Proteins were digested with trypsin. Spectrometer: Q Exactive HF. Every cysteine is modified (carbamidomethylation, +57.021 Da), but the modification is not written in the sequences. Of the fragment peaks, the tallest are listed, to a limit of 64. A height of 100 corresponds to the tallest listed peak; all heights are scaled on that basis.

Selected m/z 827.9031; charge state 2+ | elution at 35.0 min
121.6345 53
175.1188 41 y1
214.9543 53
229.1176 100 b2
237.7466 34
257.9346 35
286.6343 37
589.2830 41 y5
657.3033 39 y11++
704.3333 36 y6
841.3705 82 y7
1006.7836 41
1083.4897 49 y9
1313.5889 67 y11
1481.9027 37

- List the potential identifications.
  EVITEEIHDEGEVR (very high)

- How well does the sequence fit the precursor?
  The calculated m/z equals 827.8996; accordingly, the error equals +4.3 ppm.